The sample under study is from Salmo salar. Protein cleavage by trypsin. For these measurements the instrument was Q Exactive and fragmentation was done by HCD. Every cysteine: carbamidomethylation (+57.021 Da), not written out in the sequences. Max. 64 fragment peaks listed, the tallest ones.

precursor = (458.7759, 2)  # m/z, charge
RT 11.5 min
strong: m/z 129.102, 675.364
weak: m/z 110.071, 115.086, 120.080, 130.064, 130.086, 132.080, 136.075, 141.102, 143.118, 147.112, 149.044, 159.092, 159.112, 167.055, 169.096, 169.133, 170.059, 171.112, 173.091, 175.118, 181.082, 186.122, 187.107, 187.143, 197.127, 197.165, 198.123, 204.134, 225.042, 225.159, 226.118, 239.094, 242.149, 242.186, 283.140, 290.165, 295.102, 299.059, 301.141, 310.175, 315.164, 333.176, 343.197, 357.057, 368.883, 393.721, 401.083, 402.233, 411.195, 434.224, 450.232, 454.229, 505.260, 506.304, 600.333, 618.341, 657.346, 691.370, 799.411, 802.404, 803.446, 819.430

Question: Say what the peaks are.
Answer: 147.112 = y1 +K, 204.134 = y2 +G, 333.176 = y3 +E, 434.224 = y4 +T, 505.260 = y5 +A, 618.341 = y6 +L, 675.364 = y7 +G, 402.233 = y8^2+ +K, 242.186 = b2 +LK, 129.102 = y1-H2O, 130.086 = y1-NH3, 186.122 = y2-H2O, 187.107 = y2-NH3, 315.164 = y3-H2O, 600.333 = y6-H2O, 393.721 = y8-NH3^2+, 225.159 = b2-NH3, 242.149 = internal GLA, 343.197 = internal GLAT

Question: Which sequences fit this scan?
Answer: LKGLATEGK (almost certain)